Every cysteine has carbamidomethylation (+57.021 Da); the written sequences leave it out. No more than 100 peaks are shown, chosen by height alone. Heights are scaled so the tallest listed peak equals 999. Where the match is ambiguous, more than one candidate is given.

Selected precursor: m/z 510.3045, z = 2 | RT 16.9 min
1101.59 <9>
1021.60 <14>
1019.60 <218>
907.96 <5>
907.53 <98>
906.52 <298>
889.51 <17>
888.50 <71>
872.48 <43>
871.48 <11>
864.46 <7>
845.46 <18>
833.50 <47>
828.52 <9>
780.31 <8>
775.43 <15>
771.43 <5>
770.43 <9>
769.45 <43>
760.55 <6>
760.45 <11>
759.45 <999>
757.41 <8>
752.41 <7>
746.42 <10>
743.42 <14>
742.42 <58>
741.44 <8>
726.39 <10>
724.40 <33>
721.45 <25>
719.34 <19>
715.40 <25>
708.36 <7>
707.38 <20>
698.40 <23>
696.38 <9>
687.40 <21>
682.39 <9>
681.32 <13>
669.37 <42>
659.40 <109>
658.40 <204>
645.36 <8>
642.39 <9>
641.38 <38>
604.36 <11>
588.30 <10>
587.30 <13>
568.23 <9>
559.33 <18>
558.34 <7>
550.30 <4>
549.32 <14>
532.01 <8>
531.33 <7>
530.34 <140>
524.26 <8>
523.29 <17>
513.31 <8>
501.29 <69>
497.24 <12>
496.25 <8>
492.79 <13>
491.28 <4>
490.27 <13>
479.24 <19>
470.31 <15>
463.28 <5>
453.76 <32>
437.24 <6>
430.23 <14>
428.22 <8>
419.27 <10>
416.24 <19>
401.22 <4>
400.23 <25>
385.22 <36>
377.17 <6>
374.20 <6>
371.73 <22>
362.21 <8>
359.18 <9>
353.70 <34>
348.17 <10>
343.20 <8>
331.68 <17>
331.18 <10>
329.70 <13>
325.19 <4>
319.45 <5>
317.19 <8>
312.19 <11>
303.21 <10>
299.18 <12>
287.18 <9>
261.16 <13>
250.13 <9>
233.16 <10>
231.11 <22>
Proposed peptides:
  IFTQINKR | 99%
Molecular formula: C46H78N14O12
Precursor mass error: +2.0 ppm
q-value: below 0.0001
Organism: Flavobacterium johnsoniae
Order not shown by the fragments: I5-N6, K7-R8
Ions assigned: y2 +KR (303.21), y4 +IN (530.34), y5 +Q (658.40), y5^2 (329.70), y6 +T (759.45), y7 +F (906.52), y7^2 (453.76), b2 +IF (261.16), b3 +T (362.21), b4 +Q (490.27), y3-NH3 (400.23), y4-NH3 (513.31), y5-NH3 (641.38), y6-H2O (741.44), y6-NH3 (742.42), y7-H2O (888.50), a2 (233.16), precursor (1019.60), int(TQI-H2O) (325.19), int(TQI) (343.20), b4+i (491.28), y5+i (659.40), y6-NH3+i (743.42), y6+i (760.45), y7-H2O+i (889.51), y7+i (907.53)

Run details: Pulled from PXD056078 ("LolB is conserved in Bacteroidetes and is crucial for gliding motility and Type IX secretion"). Taxon: Flavobacterium johnsoniae. Peptides were generated by digestion with trypsin. Data were collected on timsTOF Pro.